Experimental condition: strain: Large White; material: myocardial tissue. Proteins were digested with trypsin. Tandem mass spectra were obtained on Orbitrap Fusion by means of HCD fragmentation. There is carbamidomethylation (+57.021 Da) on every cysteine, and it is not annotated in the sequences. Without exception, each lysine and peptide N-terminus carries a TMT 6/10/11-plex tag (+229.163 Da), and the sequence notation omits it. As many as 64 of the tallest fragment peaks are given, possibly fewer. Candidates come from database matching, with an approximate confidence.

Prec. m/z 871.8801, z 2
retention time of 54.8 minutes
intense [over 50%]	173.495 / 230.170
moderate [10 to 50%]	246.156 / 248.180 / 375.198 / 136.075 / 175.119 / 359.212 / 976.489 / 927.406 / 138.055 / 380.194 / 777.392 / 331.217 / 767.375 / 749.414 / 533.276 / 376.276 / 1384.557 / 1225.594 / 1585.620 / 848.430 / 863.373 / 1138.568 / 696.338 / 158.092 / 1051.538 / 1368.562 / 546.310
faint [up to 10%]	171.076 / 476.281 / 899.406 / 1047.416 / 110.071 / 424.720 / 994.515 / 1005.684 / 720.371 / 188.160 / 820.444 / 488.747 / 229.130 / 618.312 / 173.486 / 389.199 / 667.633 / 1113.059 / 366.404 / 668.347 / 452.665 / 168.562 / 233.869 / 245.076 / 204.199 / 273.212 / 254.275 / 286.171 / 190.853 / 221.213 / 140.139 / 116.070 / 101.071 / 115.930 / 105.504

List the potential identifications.
ESSYACYYDEAR
Assignment confidence: 99%

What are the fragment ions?
136.075 is immonium Y, 158.092 is y1-17, 175.119 is y1, 229.130 is y2-17, 230.170 is intact tag, 246.156 is y2, 331.217 is a1, 359.212 is b1, 375.198 is y3, 533.276 is b3, 668.347 is a4, 696.338 is b4, 767.375 is b5, 863.373 is prec-17^2, 899.406 is a6, 927.406 is b6, 1047.416 is y8, 1368.562 is b9, 1384.557 is y11